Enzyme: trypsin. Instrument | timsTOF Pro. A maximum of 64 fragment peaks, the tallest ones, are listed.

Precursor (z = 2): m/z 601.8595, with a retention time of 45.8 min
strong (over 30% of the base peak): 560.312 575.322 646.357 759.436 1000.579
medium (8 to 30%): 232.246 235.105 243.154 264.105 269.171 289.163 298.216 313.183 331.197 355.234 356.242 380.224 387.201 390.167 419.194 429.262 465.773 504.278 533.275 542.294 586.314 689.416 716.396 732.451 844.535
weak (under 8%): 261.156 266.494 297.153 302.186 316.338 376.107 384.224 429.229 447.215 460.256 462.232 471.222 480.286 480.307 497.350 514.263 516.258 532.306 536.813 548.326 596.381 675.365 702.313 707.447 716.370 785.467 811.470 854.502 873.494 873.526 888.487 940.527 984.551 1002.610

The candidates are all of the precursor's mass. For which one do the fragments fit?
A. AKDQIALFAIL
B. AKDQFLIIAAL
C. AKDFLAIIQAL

Candidate C. The number of matched b and y ions is 0 for A, 1 for B and 7 for C.

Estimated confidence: secure, 99%
Assignments: 297.153 b3-H2O, 331.197 y3, 355.234 int IIQ, 380.224 b7++, 462.232 b4, 504.278 int KDFL, 575.322 b5, 646.357 b6, 759.436 b7, 854.502 b8-H2O, 1000.579 b9